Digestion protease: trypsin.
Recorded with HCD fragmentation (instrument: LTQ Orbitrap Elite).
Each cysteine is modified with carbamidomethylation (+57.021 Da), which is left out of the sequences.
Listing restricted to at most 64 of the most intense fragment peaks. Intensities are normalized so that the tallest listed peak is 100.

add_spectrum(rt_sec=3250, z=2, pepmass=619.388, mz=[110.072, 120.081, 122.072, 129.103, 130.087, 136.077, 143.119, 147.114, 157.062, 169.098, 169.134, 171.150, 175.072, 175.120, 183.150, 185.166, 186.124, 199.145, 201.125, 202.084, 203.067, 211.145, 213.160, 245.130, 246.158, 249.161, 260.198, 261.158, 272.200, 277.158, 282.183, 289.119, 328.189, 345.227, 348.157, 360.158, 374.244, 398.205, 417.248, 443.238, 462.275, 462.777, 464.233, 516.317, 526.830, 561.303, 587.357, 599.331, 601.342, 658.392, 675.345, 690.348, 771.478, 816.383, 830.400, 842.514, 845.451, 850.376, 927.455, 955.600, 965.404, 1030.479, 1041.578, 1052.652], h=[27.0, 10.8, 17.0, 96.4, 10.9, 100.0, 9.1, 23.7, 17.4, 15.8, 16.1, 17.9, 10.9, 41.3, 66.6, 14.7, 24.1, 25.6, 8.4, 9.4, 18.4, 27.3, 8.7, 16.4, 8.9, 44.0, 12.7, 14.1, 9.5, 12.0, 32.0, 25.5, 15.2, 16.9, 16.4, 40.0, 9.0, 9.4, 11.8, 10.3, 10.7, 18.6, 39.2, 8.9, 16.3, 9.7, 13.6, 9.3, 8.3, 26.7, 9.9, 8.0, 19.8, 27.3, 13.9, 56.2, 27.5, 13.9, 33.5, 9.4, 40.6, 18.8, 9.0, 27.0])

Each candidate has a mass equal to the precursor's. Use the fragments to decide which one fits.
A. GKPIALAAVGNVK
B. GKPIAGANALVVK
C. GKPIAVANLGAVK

Choose A, GKPIALAAVGNVK. The counts of b and y ions that match are 11 for A, 7 for B and 8 for C.

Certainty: 0.99
Peak identities:
- 147.114: y1 +K
- 417.248: y4 +GNV
- 516.317: y5 +V
- 587.357: y6 +A
- 658.392: y7 +A
- 771.478: y8 +L
- 842.514: y9 +A
- 955.600: y10 +I
- 1052.652: y11 +P
- 526.830: y11^2
- 186.124: b2 +GK
- 129.103: y1-18
- 130.087: y1-17
- 169.098: b2-17
- 282.183: b6-17^2